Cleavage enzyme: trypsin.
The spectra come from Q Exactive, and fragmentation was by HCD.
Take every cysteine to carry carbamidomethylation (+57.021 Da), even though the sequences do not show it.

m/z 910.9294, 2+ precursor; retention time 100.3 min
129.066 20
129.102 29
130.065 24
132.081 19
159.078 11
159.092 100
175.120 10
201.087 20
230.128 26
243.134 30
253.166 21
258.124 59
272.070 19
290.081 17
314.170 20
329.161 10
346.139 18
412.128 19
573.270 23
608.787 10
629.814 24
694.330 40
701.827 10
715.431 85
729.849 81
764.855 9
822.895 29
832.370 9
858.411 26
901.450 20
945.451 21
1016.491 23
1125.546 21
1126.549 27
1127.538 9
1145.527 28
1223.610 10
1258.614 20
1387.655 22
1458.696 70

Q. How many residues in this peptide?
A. 16 residues.

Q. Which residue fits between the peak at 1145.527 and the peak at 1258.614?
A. The difference is 113.087, which corresponds to leucine or isoleucine (L/I), residue mass 113.084.

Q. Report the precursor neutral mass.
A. With 1.00728 as the proton mass, (m/z − 1.00728) × 2 = 1819.844 Da.

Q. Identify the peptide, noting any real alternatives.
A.
  KKTEDDDLAELEAWAS, firm

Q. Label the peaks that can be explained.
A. 832.37 is b(7), 945.45 is b(8), 1016.49 is b(9), 1145.53 is b(10), 573.27 is b(10)++, 1258.61 is b(11), 629.81 is b(11)++, 1387.66 is b(12), 694.33 is b(12)++, 1458.70 is b(13), 729.85 is b(13)++, 822.90 is b(14)++, 858.41 is b(15)++, 159.08 is y(2)-H2O, 1127.54 is b(10)-H2O, 201.09 is int. AE, 230.13 is int. AW-CO, 243.13 is int. EL, 258.12 is int. AW, 314.17 is int. LAE, 329.16 is int. AWA, 159.09 is imm. W

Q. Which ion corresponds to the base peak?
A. m/z 159.092 represents imm. W, namely the immonium ion of tryptophan.

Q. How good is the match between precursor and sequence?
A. Calculated m/z 910.9311 implies an error of -1.8 ppm.

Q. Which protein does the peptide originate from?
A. Charged multivesicular body protein 4b (NEMVEDRAFT_v1g239385, A7RMK0), residues 200 to 215.